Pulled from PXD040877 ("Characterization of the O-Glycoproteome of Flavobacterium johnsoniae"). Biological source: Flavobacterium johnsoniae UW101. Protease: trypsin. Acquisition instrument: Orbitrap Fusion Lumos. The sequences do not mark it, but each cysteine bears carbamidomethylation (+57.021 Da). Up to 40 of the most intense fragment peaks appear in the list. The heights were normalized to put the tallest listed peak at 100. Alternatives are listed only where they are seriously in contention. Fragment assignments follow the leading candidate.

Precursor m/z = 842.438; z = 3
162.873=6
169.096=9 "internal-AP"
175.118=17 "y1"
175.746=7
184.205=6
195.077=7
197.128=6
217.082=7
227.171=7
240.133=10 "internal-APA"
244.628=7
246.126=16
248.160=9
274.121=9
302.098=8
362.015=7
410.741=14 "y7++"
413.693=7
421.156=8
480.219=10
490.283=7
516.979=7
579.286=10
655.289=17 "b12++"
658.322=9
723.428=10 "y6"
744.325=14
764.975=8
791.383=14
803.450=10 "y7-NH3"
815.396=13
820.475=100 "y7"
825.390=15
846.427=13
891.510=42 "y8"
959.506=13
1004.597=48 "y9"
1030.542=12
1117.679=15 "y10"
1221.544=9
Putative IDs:
#1 AM[+15.9949]GNEVKEYGVDVLLAPALNIHR - 90%
Mods: oxidation on M2 | Formula: C111H181N31O34S | Monoisotopic mass: 2524.3108 Da | Matched intensity: 52% | Bonds covered: 7 of 22 | Protein: Candidate beta-glucosidase Glycoside hydrolase family 3 (Fjoh_3392, A5FEF5) | Residues: 171-193 | Species: Flavobacterium johnsoniae